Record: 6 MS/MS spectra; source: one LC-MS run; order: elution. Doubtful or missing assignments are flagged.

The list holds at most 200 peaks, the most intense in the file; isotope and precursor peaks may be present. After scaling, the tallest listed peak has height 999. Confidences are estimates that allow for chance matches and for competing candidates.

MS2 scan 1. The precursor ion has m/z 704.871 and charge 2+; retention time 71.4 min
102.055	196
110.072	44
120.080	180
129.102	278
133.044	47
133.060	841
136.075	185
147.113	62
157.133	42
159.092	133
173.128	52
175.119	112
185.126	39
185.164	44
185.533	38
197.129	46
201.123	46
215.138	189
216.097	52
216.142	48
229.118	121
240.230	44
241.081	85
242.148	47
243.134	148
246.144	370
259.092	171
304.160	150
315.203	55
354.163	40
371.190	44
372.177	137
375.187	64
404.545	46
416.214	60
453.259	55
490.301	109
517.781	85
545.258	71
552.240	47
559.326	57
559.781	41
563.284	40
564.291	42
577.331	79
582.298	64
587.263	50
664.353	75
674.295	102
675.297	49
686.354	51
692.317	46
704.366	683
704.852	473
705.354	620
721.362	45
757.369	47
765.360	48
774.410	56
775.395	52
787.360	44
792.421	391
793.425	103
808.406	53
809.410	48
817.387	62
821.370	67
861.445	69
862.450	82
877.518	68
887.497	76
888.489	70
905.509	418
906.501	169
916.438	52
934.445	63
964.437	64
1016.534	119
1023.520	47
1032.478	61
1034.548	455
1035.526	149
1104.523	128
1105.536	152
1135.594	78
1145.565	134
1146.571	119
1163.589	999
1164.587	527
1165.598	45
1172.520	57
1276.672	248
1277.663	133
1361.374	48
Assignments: 133.060 y1 +N, 246.144 y2 +L, 375.187 y3 +E, 490.301 b4, 577.331 b5 +S, 792.421 b7 +SQ, 905.509 b8 +I, 453.259 b8²⁺, 1034.548 b9 +E, 517.781 b9²⁺, 1163.589 b10 +E, 582.298 b10²⁺, 1276.672 b11 +L, 229.118 y2-NH3, 559.326 b5-H2O, 774.410 b7-H2O, 775.395 b7-NH3, 887.497 b8-H2O, 888.489 b8-NH3, 1016.534 b9-H2O, 1135.594 a10, 197.129 internal-TL-H2O, 215.138 internal-TL, 216.097 internal-SQ, 241.081 internal-EE-H2O, 242.148 internal-QI, 243.134 internal-IE, 259.092 internal-EE, 354.163 internal-IEE-H2O, 371.190 internal-QIE, 372.177 internal-IEE, 416.214 internal-SSQI, 102.055 immonium E, 120.080 immonium F, 216.142 internal-TL 13C, 793.425 b7 13C, 1164.587 b10 13C, 1165.598 b10 13C2
Sequence: KTLFSSQIEELN - confident

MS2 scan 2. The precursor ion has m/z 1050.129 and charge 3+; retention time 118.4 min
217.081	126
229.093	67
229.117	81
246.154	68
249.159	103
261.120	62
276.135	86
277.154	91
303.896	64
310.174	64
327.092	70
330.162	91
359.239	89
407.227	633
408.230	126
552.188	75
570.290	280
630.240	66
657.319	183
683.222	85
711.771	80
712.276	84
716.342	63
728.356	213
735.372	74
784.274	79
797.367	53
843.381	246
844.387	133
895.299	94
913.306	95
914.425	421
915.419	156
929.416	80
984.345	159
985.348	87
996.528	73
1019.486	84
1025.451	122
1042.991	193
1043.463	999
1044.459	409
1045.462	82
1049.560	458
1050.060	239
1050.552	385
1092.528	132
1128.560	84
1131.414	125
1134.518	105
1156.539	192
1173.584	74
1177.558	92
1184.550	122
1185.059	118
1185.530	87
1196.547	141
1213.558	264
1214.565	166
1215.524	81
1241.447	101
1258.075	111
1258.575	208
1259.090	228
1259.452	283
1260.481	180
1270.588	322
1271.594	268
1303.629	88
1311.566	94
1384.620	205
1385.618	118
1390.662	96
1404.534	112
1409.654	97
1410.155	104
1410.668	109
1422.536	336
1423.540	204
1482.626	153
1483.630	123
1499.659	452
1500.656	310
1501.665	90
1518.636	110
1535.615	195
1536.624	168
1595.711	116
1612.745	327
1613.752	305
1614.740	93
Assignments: 310.174 y2 +YK, 407.227 y3 +P, 570.290 y4 +Y, 657.319 y5 +S, 728.356 y6 +A, 843.381 y7 +D, 914.425 y8 +A, 1043.463 y9 +E, 1156.539 y10 +I, 1213.558 y11 +G, 1270.588 y12 +G, 1384.620 y13 +N, 1499.659 y14 +D, 1612.745 y15 +I, 552.188 b6, 683.222 b7 +M, 784.274 b8 +T, 913.306 b9 +E, 984.345 b10 +A, 1131.414 b11 +F, 1259.452 b12 +Q, 1422.536 b13 +Y, 1535.615 b14 +I, 1025.451 y9-H2O, 1196.547 y11-NH3, 1482.626 y14-NH3, 1595.711 y15-NH3, 895.299 b9-H2O, 1241.447 b12-H2O, 1404.534 b13-H2O, 229.093 internal-NGG, 229.117 internal-ID, 249.159 internal-YI-CO, 261.120 internal-YP, 276.135 internal-FQ, 277.154 internal-YI, 408.230 y3 13C, 844.387 y7 13C, 985.348 b10 13C, 1044.459 y9 13C, 1045.462 y9 13C2, 1214.565 y11 13C, 1271.594 y12 13C, 1385.618 y13 13C, 1423.540 b13 13C, 1483.630 y14-NH3 13C, 1500.656 y14 13C, 1501.665 y14 13C2, 1536.624 b14 13C, 1613.752 y15 13C
Sequence: GC[Carbamidomethyl]GGGYMTEAFQYIIDNGGIEADASYPYK via the M+1 peak - confident

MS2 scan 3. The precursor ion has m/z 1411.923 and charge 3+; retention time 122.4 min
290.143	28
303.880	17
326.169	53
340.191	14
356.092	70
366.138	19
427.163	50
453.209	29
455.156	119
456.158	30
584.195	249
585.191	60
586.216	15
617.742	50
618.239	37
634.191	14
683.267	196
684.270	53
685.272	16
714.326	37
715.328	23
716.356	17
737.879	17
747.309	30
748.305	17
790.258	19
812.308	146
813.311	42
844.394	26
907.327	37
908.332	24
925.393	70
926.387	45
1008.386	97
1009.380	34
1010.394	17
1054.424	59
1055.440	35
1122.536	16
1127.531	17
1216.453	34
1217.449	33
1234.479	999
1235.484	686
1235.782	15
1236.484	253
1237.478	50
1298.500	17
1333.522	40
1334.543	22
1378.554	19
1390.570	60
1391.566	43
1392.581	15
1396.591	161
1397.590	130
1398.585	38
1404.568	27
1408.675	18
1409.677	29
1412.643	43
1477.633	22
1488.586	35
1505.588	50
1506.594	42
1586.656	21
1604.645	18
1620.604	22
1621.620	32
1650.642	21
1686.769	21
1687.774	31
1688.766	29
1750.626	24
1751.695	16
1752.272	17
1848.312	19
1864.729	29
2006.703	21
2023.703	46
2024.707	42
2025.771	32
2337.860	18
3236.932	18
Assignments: 290.143 y2 +DR, 453.209 y3 +Y, 747.309 y5 +YM, 907.327 y6 +C[Carbamidomethyl], 1008.386 y7 +T, 1234.479 y9 +PE, 617.742 y9²⁺, 1333.522 y10 +V, 1390.570 y11 +G, 1505.588 y12 +D, 1620.604 y13 +D, 2023.703 y16 +C[Carbamidomethyl]NE, 2337.860 y19 +SNI, 356.092 b3 +C[Pyro-carbamidomethyl]DP, 455.156 b4 +V, 584.195 b5 +E, 683.267 b6 +V, 812.308 b7 +E, 925.393 b8 +L, 1054.424 b9 +E, 1396.591 b12 +DQV, 1216.453 y9-H2O, 1488.586 y12-NH3, 2006.703 y16-NH3, 1378.554 b12-H2O, 1477.633 b13-H2O, 427.163 a4, 326.169 internal-PVE, 456.158 b4 13C, 618.239 y9²⁺ 13C, 684.270 b6 13C, 685.272 b6 13C2, 813.311 b7 13C, 908.332 y6 13C, 1217.449 y9-H2O 13C, 1235.484 y9 13C, 1236.484 y9 13C2, 1237.478 y9 13C3, 1391.566 y11 13C, 1392.581 y11 13C2, 1397.590 b12 13C, 1398.585 b12 13C2, 1506.594 y12 13C, 1621.620 y13 13C, 2024.707 y16 13C
Sequence: C[Pyro-carbamidomethyl]DPVEVELEDQVVTATQSNIC[Carbamidomethyl]NEDDGVPETC[Carbamidomethyl]YMYDR - leaning

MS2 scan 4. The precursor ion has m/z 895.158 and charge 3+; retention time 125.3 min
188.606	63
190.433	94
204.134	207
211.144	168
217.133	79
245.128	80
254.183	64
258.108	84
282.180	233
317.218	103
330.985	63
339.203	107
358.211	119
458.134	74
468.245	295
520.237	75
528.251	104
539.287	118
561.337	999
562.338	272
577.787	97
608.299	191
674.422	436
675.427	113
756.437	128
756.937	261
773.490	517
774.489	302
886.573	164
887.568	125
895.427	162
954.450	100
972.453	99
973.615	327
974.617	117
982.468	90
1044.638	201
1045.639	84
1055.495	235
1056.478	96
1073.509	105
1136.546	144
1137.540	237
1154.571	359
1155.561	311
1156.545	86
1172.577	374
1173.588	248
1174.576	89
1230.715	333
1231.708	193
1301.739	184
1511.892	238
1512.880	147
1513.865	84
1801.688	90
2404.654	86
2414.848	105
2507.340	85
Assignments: 204.134 y2 +GK, 317.218 y3 +I, 561.337 y5 +PF, 674.422 y6 +L, 773.490 y7 +V, 886.573 y8 +L, 973.615 y9 +S, 1044.638 y10 +A, 1230.715 y12 +GE, 1301.739 y13 +A, 1511.892 y15 +PL, 756.437 y15²⁺, 972.453 b10, 1073.509 b11 +T, 1172.577 b12 +V, 954.450 b10-H2O, 1055.495 b11-H2O, 1056.478 b11-NH3, 1154.571 b12-H2O, 211.144 internal-PL, 217.133 internal-PF-CO, 245.128 internal-PF, 258.108 internal-AGE, 282.180 internal-PLA, 339.203 internal-PLAG, 358.211 internal-LPF, 468.245 internal-PLAGE, 562.338 y5 13C, 675.427 y6 13C, 774.489 y7 13C, 974.617 y9 13C, 1045.639 y10 13C, 1173.588 b12 13C
Sequence: LSSNGN[Deamidated]GIDLTVPLAGEASLVLPFIGK - tentative / LSSN[Deamidated]GNGIDLTVPLAGEASLVLPFIGK - tentative
The fragments leave the site open.

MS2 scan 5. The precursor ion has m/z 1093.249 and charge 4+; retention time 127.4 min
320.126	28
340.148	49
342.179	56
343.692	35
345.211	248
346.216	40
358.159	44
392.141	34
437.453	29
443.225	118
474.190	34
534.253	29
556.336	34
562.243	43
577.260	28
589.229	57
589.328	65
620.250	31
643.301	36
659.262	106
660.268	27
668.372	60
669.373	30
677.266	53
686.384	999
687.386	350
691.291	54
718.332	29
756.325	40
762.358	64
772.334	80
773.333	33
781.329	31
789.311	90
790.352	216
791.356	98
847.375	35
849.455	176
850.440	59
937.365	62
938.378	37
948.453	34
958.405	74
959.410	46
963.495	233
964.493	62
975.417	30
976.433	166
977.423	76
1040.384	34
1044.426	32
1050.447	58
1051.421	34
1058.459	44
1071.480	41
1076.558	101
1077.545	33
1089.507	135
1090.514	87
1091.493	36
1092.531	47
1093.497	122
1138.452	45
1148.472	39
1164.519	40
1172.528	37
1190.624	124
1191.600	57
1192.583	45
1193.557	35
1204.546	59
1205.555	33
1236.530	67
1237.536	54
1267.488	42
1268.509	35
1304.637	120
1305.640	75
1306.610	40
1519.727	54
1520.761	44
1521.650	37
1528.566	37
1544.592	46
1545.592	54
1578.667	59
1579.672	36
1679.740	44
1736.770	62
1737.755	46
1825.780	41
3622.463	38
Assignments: 345.211 y3 +TPK, 589.328 y5 +PF, 686.384 y6 +P, 343.692 y6²⁺, 849.455 y7 +Y, 963.495 y8 +N, 1076.558 y9 +L, 1190.624 y10 +N, 1304.637 y11 +N, 1519.727 y13 +SQ, 1679.740 y14 +C[Carbamidomethyl], 1736.770 y15 +G, 358.159 b3 +EVE, 620.250 b5 +FD, 677.266 b6 +G, 790.352 b7 +I, 976.433 b8 +W, 1089.507 b9 +I, 1204.546 b10 +D, 1578.667 b13 +MNE, 668.372 y6-H2O, 977.423 y17-NH3²⁺, 340.148 b3-H2O, 659.262 b6-H2O, 772.334 b7-H2O, 958.405 b8-H2O, 762.358 a7, 342.179 internal-PPF, 392.141 internal-EFD, 443.225 internal-PPFT, 346.216 y3 13C, 660.268 b6-H2O 13C, 669.373 y6-H2O 13C, 687.386 y6 13C, 773.333 b7-H2O 13C, 791.356 b7 13C, 959.410 b8-H2O 13C, 964.493 y8 13C, 1090.514 b9 13C, 1205.555 b10 13C, 1305.640 y11 13C, 1579.672 b13 13C
Sequence: EVEFDGIWIDMNEVSNFIDGSFSGC[Carbamidomethyl]SQNNLNYPPFTPK via the M+2 peak - fairly confident

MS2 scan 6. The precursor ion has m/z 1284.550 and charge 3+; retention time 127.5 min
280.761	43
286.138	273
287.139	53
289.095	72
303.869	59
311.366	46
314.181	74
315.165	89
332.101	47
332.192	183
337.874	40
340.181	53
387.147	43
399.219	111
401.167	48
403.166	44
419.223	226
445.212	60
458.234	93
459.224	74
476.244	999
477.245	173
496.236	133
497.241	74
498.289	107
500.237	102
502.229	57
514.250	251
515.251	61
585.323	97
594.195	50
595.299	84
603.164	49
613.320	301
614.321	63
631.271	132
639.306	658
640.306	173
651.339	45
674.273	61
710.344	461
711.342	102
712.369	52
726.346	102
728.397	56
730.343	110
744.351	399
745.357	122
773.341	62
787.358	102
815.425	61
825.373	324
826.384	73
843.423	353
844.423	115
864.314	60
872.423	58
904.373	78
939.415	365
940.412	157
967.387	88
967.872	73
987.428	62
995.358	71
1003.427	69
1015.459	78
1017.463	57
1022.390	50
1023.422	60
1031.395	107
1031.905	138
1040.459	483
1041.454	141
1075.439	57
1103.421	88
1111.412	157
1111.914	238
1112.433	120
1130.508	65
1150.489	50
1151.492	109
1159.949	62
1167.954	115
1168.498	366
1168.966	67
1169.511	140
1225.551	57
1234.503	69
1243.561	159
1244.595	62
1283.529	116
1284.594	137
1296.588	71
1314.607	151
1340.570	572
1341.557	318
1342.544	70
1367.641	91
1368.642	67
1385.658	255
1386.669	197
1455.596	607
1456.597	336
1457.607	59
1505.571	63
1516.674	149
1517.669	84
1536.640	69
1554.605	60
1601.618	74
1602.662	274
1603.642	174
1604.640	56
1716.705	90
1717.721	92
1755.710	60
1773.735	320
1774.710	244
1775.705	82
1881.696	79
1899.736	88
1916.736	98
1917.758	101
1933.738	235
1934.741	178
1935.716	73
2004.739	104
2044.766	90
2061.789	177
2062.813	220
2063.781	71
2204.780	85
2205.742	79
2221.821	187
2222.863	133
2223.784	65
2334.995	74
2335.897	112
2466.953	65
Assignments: 332.192 y3 +QGK, 419.223 y4 +S, 476.244 y5 +G, 639.306 y6 +Y, 710.344 y7 +A, 825.373 y8 +D, 939.415 y9 +N, 1040.459 y10 +T, 1168.498 y11 +Q, 1340.570 y13 +GD, 1455.596 y14 +D, 1602.662 y15 +F, 1716.705 y16 +N, 1773.735 y17 +G, 1933.738 y18 +C[Carbamidomethyl], 967.387 y18²⁺, 2061.789 y20 +GA, 1031.395 y20²⁺, 2221.821 y21 +C[Carbamidomethyl], 1111.412 y21²⁺, 1167.954 y22²⁺ +L, 286.138 b3 +DGL, 399.219 b4 +L, 514.250 b5 +D, 613.320 b6 +V, 744.351 b7 +M, 843.423 b8 +V, 1015.459 b10 +GD, 1130.508 b11 +D, 1243.561 b12 +L, 1314.607 b13 +A, 1385.658 b14 +A, 1516.674 b15 +M, 314.181 y3-H2O, 315.165 y3-NH3, 458.234 y5-H2O, 459.224 y5-NH3, 1023.422 y10-NH3, 1150.489 y11-H2O, 1151.492 y11-NH3, 1755.710 y17-H2O, 1916.736 y18-NH3, 2044.766 y20-NH3, 1022.390 y20-H2O²⁺, 2204.780 y21-NH3, 1774.710 y34-NH3²⁺, 496.236 b5-H2O, 595.299 b6-H2O, 726.346 b7-H2O, 1225.551 b12-H2O, 1296.588 b13-H2O, 1367.641 b14-H2O, 585.323 a6, 815.425 a8, 289.095 internal-C[Carbamidomethyl]GA, 332.101 internal-C[Carbamidomethyl]GN, 387.147 internal-VGDD, 401.167 internal-GDDL, 445.212 internal-DVMV, 287.139 b3 13C, 477.245 y5 13C, 497.241 b5-H2O 13C, 515.251 b5 13C, 614.321 b6 13C, 640.306 y6 13C, 711.342 y7 13C, 745.357 b7 13C, 826.384 y8 13C, 844.423 b8 13C, 940.412 y9 13C, 1031.905 y20²⁺ 13C, 1041.454 y10 13C, 1111.914 y21²⁺ 13C, 1169.511 y11 13C, 1368.642 b14-H2O 13C, 1386.669 b14 13C, 1456.597 y14 13C, 1457.607 y14 13C2, 1517.669 b15 13C, 1717.721 y16 13C, 1934.741 y18 13C
Sequence: DGLLDVMVGDDLAAMLC[Carbamidomethyl]GAC[Carbamidomethyl]GNFDGDQTNDAYGSQGK via the M+1 peak - confident

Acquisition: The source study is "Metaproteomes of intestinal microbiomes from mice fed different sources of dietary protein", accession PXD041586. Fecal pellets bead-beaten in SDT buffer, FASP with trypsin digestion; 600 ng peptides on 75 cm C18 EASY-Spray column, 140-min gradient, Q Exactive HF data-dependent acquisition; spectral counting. Cleavage enzyme: trypsin. The spectra come from Q Exactive HF, and fragmentation was by HCD.